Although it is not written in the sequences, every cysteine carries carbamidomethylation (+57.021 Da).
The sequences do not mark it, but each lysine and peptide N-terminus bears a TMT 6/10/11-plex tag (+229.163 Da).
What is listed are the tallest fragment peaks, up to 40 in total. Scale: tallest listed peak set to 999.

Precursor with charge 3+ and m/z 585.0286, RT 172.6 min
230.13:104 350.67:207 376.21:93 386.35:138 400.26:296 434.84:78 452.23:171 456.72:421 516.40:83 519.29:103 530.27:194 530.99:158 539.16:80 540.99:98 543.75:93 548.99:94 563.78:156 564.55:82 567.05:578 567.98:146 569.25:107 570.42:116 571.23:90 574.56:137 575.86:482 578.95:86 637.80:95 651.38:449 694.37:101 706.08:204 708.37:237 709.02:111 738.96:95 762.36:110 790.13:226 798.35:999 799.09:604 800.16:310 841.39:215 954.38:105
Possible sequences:
1. LKVIFLENYR, 99%
Modifications: only the fixed ones | Monoisotopic mass: 1752.0704 Da | Share of listed intensity explained: 34% | From protein: Glycogen phosphorylase, liver form (Pygl, P09811) | Position in protein: 641-650 | Order taken from the database: L6-E7
Marked peaks: 651.38 (b7(2+)); 456.72 (b4(2+)); 400.26 (b3(2+)); 708.37 (b8(2+)); 790.13 (b9(2+)); 841.39 (y6); 350.67 (b2(2+)); 706.08 (y9(2+)); 530.27 (b5(2+)); 452.23 (y3); 954.38 (y7); 694.37 (y5)

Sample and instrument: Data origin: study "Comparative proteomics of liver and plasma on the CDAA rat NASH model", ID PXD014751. This one is from Rattus norvegicus. Recorded for this sample: strain: Han Wistar (RjHan:WI); time: 12 weeks on diet; diet: CDAA and CSAA animals mixed in one TMT plex. Protein digestion was performed with trypsin. MS instrument: Orbitrap Fusion Lumos | fragmentation: CID. Low-resolution MS/MS; allow 0.5 m/z on fragment masses.